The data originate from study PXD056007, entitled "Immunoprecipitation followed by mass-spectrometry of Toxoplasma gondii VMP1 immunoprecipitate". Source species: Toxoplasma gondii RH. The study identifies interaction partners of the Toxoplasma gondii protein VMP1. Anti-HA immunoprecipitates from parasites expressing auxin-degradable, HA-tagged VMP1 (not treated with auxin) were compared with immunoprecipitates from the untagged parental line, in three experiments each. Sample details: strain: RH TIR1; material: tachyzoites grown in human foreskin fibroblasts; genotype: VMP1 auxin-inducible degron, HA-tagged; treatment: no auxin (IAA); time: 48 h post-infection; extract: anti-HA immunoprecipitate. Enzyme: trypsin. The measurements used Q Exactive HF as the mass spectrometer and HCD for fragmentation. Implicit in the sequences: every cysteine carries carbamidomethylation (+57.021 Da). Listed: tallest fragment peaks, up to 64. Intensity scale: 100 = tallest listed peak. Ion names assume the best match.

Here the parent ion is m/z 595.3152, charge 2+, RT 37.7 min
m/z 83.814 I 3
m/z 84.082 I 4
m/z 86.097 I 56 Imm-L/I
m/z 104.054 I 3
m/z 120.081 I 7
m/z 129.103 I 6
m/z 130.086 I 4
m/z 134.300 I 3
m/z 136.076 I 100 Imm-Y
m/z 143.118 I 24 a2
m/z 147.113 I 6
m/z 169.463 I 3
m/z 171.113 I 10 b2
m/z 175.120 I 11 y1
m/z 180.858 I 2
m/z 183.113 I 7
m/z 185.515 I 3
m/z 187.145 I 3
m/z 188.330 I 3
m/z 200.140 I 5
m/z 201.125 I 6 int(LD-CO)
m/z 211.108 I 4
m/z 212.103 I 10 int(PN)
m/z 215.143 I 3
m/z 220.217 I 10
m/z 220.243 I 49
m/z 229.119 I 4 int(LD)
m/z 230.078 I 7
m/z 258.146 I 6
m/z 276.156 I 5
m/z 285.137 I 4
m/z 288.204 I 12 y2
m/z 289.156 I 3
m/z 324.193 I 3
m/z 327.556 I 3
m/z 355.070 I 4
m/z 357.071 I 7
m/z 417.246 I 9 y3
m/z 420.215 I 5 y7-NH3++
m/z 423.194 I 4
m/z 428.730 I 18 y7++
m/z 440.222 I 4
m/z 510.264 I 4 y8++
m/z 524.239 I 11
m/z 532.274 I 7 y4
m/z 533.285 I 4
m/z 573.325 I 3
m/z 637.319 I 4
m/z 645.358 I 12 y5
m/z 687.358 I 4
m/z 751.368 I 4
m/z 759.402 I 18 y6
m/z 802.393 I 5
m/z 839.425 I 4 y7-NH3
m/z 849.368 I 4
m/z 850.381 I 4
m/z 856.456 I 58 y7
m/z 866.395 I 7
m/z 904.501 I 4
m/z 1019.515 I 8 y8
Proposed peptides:
- GIYPNLDELR	0.99
Formula: C53H84N14O17
Calculated monoisotopic mass: 1188.6139 Da
Measured neutral mass: 1188.616 Da
Order not fixed by the main ion series: G1-I2